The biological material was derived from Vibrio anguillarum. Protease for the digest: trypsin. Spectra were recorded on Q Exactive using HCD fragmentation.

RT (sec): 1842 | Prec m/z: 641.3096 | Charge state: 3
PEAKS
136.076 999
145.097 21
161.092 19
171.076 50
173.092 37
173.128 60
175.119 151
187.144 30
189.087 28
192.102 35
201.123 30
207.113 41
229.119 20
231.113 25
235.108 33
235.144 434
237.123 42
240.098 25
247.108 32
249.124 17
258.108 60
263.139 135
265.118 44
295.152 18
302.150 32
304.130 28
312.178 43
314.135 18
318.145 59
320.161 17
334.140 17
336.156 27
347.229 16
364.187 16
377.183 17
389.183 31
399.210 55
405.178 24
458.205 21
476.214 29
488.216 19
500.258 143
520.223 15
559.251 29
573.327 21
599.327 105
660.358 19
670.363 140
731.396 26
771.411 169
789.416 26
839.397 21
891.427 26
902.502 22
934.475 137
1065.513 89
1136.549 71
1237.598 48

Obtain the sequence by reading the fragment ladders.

The neutral mass of the precursor (m/z 641.3096, 3+) is 1920.907 Da.

y-ion series, C-terminus onward, starting at 19.018 (water plus a proton):
y1 175.119: +156.101 = R
y2 312.178: +137.059 = H
y3 399.210: +87.032 = S
y4 500.258: +101.048 = T
y5 599.327: +99.069 = V
y6 670.363: +71.036 = A
y7 771.411: +101.048 = T
y8 934.475: +163.064 = Y
y9 1065.513: +131.038 = M
y10 1136.549: +71.036 = A
y11 1237.598: +101.049 = T
Last y ion to MH+: 684.32 = a gap that this step does not resolve

b series, reading in from the N-terminus, initial value a proton (1.007):
b2 263.139: +262.132 = a gap consistent with V + Y
b3 364.187: +101.048 = T

Given the precursor mass, the b ion at 364.187 and the y ion at 1237.598 break bonds that are 321.14 apart: a gap that this step does not resolve

So far the sequence reads [262.132]T[321.14]TAMYTAVTSHR, with masses in place of the unread parts.

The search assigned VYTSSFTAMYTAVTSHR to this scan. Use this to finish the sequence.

VY weighs 262.132, for the gap of 262.132.
SSF weighs 321.132, for the gap of 321.14.
Calculated mass 1920.904 Da; observed 1920.907 Da.

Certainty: very strong, 99%
Annotated peaks: 175.119 -> y(1)+; 312.178 -> y(2)+; 399.210 -> y(3)+; 500.258 -> y(4)+; 599.327 -> y(5)+; 670.363 -> y(6)+; 771.411 -> y(7)+; 934.475 -> y(8)+; 1065.513 -> y(9)+; 1136.549 -> y(10)+; 1237.598 -> y(11)+; 263.139 -> b(2)+; 364.187 -> b(3)+; 295.152 -> y(2)-NH3+; 839.397 -> b(8)-H2O+; 235.144 -> a(2)+; 145.097 -> int. TA-CO; 161.092 -> int. TS-CO; 171.076 -> int. TS-H2O; 173.092 -> int. TA; 173.128 -> int. VT-CO; 189.087 -> int. TS; 201.123 -> int. VT; 207.113 -> int. SF-CO; 231.113 -> int. FT-H2O; 235.108 -> int. SF; 237.123 -> int. YT-CO; 247.108 -> int. YT-H2O; 249.124 -> int. FT; 265.118 -> int. YT; 302.150 -> int. FTA-H2O; 304.130 -> int. TAM; 318.145 -> int. SFT-H2O; 320.161 -> int. FTA; 336.156 -> int. SFT; 136.076 -> imm Y